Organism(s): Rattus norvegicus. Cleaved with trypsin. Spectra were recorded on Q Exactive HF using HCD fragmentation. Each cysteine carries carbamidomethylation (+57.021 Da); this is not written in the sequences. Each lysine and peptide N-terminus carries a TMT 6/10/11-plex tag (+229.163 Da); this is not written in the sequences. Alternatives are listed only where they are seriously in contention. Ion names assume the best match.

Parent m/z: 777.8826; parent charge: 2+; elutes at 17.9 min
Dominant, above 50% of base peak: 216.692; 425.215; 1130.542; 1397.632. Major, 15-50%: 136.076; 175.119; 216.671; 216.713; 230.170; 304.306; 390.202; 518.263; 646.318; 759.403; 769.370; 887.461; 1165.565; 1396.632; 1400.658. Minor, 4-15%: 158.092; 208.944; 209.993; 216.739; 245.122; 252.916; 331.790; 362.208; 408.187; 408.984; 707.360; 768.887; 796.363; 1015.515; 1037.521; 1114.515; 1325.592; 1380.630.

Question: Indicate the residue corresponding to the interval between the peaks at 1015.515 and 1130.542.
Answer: Gap: 115.027 | Match: aspartate (D) | Residue mass: 115.027

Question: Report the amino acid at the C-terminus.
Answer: Arginine, R.

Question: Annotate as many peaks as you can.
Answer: y3 425.215, b7 1130.542, tag ion 230.170, y1 175.119, b3 646.318, precursor-NH3^2 769.370, b1 390.202, b5 887.461, b4 759.403, y9 1165.565, imm. Y 136.076, b2 518.263, a1 362.208, y6 796.363, b9 1380.630, b6 1015.515, y2-NH3 245.122, y3-NH3 408.187, y8 1037.521, y1-NH3 158.092, precursor-H2O^2 768.887

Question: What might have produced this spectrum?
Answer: CQQLQQDYSR (0.99)

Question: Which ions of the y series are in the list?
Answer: y1, y3, y6, y8 and y9.